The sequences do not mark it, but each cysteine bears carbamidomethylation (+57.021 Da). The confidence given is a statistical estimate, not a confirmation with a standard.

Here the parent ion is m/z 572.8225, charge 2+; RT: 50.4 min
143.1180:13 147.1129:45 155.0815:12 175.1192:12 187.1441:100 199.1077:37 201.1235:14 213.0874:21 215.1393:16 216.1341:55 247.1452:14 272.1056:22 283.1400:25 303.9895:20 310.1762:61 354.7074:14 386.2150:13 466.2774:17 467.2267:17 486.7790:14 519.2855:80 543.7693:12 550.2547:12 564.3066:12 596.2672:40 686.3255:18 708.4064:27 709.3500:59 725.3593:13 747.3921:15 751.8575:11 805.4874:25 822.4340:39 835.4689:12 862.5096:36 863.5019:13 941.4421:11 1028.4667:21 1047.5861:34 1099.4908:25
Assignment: PGQGPVSVIYK
Confidence: 99%
PTMs: none
Calculated monoisotopic mass: 1143.6288 Da
Precursor mass error: +1.4 ppm
Backbone bonds with an ion: 6 of 10
Measured neutral mass: 1143.630 Da
Order not fixed by the main ion series: P5-I9
Interpreted peaks: 310.1762 = y2, 147.1129 = y1, 862.5096 = y8, 1047.5861 = y10, 283.1400 = b3, 805.4874 = y7, 486.7790 = y9-H2O^2, 155.0815 = b2, 564.3066 = parent-NH3^2, 835.4689 = b9

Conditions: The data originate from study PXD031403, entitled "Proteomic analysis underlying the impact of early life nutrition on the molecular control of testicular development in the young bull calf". This sample is of Bos taurus origin. Conditions of this sample: material: testes parenchyma. Digestion was done with trypsin. Instrument: Q Exactive (fragmentation by HCD).